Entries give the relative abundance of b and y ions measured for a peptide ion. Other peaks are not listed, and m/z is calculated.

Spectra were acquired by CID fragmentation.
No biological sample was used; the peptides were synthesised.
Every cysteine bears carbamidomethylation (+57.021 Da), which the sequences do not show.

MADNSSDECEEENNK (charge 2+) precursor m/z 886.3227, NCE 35
261.156: 4 <y(2)+>
318.112: 15 <b(3)+>
375.199: 25 <y(3)+>
432.155: 18 <b(4)+>
504.241: 58 <y(4)+>
519.187: 19 <b(5)+>
606.219: 5 <b(6)+>
627.233: 5 <y(10)++>
633.284: 55 <y(5)+>
670.749: 5 <y(11)++>
721.246: 38 <b(7)+>
727.770: 8 <y(12)++>
762.326: 45 <y(6)+>
785.284: 41 <y(13)++>
820.802: 26 <y(14)++>
850.288: 29 <b(8)+>
922.357: 79 <y(7)+>
1010.319: 13 <b(9)+>
1051.400: 74 <y(8)+>
1139.362: 15 <b(10)+>
1166.427: 65 <y(9)+>
1253.459: 100 <y(10)+>
1268.404: 28 <b(11)+>
1340.491: 84 <y(11)+>
1397.447: 36 <b(12)+>
1454.534: 16 <y(12)+>
1511.490: 9 <b(13)+>
1569.561: 28 <y(13)+>
1625.533: 21 <b(14)+>

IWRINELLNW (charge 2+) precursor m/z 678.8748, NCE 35
205.097: 3 <y(1)+>
300.171: 3 <b(2)+>
319.140: 31 <y(2)+>
432.224: 13 <y(3)+>
456.272: 10 <b(3)+>
463.266: 7 <b(7)++>
519.808: 20 <b(8)++>
529.293: 4 <y(8)++>
545.308: 14 <y(4)+>
569.356: 18 <b(4)+>
576.830: 41 <b(9)++>
622.333: 49 <y(9)++>
683.399: 1 <b(5)+>
788.394: 3 <y(6)+>
812.441: 23 <b(6)+>
901.478: 7 <y(7)+>
925.525: 38 <b(7)+>
1038.609: 100 <b(8)+>
1057.579: 7 <y(8)+>
1152.652: 32 <b(9)+>

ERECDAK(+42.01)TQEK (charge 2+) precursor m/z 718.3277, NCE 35
276.155: 10 <y(2)+>
286.151: 3 <b(2)+>
404.214: 6 <y(3)+>
415.194: 3 <b(3)+>
466.201: 2 <b(7)++>
505.262: 34 <y(4)+>
516.724: 4 <b(8)++>
575.224: 7 <b(4)+>
575.756: 1 <y(9)++>
580.754: 3 <b(9)++>
645.275: 12 <b(10)++>
653.806: 77 <y(10)++>
675.367: 14 <y(5)+>
690.251: 100 <b(5)+>
746.404: 99 <y(6)+>
761.288: 19 <b(6)+>
861.431: 7 <y(7)+>
931.394: 62 <b(7)+>
1021.462: 8 <y(8)+>
1032.442: 23 <b(8)+>
1150.505: 10 <y(9)+>
1160.500: 32 <b(9)+>
1289.543: 39 <b(10)+>

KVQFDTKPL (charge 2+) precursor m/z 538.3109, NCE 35
228.171: 5 <b(2)+>
229.155: 86 <y(2)+>
229.652: 15 <y(4)++>
356.229: 5 <b(3)+>
357.250: 5 <y(3)+>
360.700: 1 <y(6)++>
424.237: 3 <b(7)++>
424.729: 3 <y(7)++>
458.297: 37 <y(4)+>
472.764: 23 <b(8)++>
474.263: 9 <y(8)++>
503.298: 6 <b(4)+>
573.324: 8 <y(5)+>
618.325: 55 <b(5)+>
719.372: 12 <b(6)+>
720.393: 12 <y(6)+>
847.467: 100 <b(7)+>
848.451: 51 <y(7)+>
947.520: 14 <y(8)+>

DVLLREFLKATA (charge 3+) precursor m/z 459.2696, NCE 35
215.103: 14 <b(2)+>
328.187: 4 <b(3)+>
390.235: 2 <y(4)+>
437.245: 7 <b(7)++>
441.271: 8 <b(4)+>
468.269: 5 <y(8)++>
503.319: 4 <y(5)+>
524.811: 27 <y(9)++>
557.835: 3 <b(9)++>
581.353: 100 <y(10)++>
593.353: 1 <b(10)++>
643.877: 5 <b(11)++>
650.387: 2 <y(6)+>

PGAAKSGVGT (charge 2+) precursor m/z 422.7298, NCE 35
155.081: 35 <b(2)+>
177.087: 12 <y(2)+>
213.129: 3 <b(5)++>
226.119: 30 <b(3)+>
276.155: 2 <y(3)+>
285.156: 2 <b(7)++>
297.156: 26 <b(4)+>
310.174: 2 <y(7)++>
334.690: 19 <b(8)++>
345.693: 3 <y(8)++>
363.201: 73 <b(9)++>
374.203: 1 <y(9)++>
425.251: 1 <b(5)+>
512.283: 2 <b(6)+>
548.304: 25 <y(6)+>
569.304: 8 <b(7)+>
619.341: 36 <y(7)+>
668.373: 42 <b(8)+>
690.378: 59 <y(8)+>
725.394: 25 <b(9)+>
747.400: 100 <y(9)+>

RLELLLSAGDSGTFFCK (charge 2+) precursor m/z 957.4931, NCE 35
307.143: 8 <y(2)+>
399.235: 7 <b(3)+>
454.212: 23 <y(3)+>
481.208: 5 <y(8)++>
509.719: 3 <y(9)++>
512.319: 13 <b(4)+>
545.237: 5 <y(10)++>
578.322: 2 <b(11)++>
588.753: 3 <y(11)++>
601.280: 18 <y(4)+>
606.833: 5 <b(12)++>
625.403: 23 <b(5)+>
645.295: 8 <y(12)++>
657.357: 5 <b(13)++>
701.837: 3 <y(13)++>
702.328: 11 <y(5)+>
730.891: 8 <b(14)++>
738.487: 48 <b(6)+>
758.379: 2 <y(14)++>
759.349: 13 <y(6)+>
804.425: 3 <b(15)++>
822.901: 5 <y(15)++>
825.519: 16 <b(7)+>
846.381: 84 <y(7)+>
879.443: 7 <y(16)++>
884.440: 13 <b(16)++>
896.556: 21 <b(8)+>
1018.430: 15 <y(9)+>
1068.605: 100 <b(10)+>
1089.467: 7 <y(10)+>
1155.637: 11 <b(11)+>
1176.499: 28 <y(11)+>
1212.658: 8 <b(12)+>
1289.583: 11 <y(12)+>
1313.706: 25 <b(13)+>
1402.667: 7 <y(13)+>
1460.774: 21 <b(14)+>
1515.751: 11 <y(14)+>
1607.843: 30 <b(15)+>
1644.794: 3 <y(15)+>
1757.878: 5 <y(16)+>
1767.873: 16 <b(16)+>

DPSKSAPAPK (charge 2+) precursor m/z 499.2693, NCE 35
244.166: 3 <y(2)+>
300.119: 1 <b(3)+>
349.713: 1 <y(7)++>
393.229: 8 <y(8)++>
412.255: 2 <y(4)+>
428.214: 1 <b(4)+>
441.756: 100 <y(9)++>
483.293: 2 <y(5)+>
570.325: 8 <y(6)+>
698.420: 2 <y(7)+>
754.373: 3 <b(8)+>
785.452: 2 <y(8)+>